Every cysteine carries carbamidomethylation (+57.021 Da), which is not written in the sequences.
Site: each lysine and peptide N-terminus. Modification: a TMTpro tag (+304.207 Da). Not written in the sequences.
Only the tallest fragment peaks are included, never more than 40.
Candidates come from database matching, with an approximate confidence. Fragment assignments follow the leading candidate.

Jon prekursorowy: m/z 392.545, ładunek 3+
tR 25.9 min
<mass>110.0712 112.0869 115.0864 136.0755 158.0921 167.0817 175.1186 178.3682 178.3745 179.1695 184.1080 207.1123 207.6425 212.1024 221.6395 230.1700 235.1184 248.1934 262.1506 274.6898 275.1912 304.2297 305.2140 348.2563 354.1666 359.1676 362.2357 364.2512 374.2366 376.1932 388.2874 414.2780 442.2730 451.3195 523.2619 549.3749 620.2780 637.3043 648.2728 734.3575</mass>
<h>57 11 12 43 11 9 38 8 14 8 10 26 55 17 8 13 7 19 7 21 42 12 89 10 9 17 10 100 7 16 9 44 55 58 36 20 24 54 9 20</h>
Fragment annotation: 175.1186: y1; 262.1506: y2; 376.1932: y3; 523.2619: y4; 637.3043: y5; 734.3575: y6; 442.2730: b1; 221.6395: b1++; 158.0921: y1-NH3; 359.1676: y3-NH3; 620.2780: y5-NH3; 414.2780: a1; 110.0712: imm H; 112.0869: imm R-NH3; 305.2140: intact tag
Top hit: HPNFNSR [0.99]
Explained intensity: 47%; Bonds covered: 6 of 6; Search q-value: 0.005; Residues the ladder does not order: none

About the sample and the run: The specimen is from Mus musculus. Pancreas ground under liquid nitrogen, lysed with SDC, S-trap tryptic digestion, TMTpro 16-plex labelling, Fe-NTA phosphopeptide enrichment, nanoLC Orbitrap Fusion Lumos with FAIMS, DDA hrMS2. Conditions of this sample: material: pancreas tissue; extract: phosphopeptide enrichment (Fe-NTA). The proteins were cleaved with trypsin. Which instrument and fragmentation? Orbitrap Fusion Lumos and HCD.